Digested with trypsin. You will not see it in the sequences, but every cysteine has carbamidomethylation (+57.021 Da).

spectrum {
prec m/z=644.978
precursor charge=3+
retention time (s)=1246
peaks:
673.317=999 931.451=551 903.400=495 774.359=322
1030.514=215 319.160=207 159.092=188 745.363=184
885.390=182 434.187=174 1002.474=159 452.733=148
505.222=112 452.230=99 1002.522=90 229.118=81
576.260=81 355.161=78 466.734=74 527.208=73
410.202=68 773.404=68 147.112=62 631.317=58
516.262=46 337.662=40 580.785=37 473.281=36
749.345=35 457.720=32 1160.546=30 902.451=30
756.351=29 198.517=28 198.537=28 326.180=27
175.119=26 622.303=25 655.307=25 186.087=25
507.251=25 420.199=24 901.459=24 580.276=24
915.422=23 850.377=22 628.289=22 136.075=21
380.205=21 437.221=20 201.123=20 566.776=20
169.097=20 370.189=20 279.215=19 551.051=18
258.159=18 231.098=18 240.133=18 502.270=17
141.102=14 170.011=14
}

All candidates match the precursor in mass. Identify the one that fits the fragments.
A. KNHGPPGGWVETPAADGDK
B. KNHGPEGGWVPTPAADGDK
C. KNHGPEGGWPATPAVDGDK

A, namely KNHGPPGGWVETPAADGDK.

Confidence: 99%
Peak identities: 141.10 [internal PA-CO]; 147.11 [y1]; 159.09 [imm(W)]; 169.10 [internal PA]; 201.12 [internal VE-CO]; 229.12 [internal VE]; 231.10 [internal ET]; 240.13 [internal PAA]; 319.16 [y3]; 355.16 [internal PAAD]; 380.21 [b3]; 420.20 [b4-NH3]; 434.19 [y4]; 437.22 [b4]; 457.72 [b9-NH3++]; 505.22 [y5]; 507.25 [b10-NH3++]; 516.26 [b5-H2O]; 527.21 [internal PAADGD]; 576.26 [y6]; 580.28 [b11++]; 622.30 [b12-NH3++]; 655.31 [y7-H2O]; 673.32 [y7]; 745.36 [b8]; 756.35 [y8-H2O]; 774.36 [y8]; 885.39 [y9-H2O]; 903.40 [y9]; 931.45 [b9]; 1002.47 [y10]; 1002.52 [a10]; 1030.51 [b10]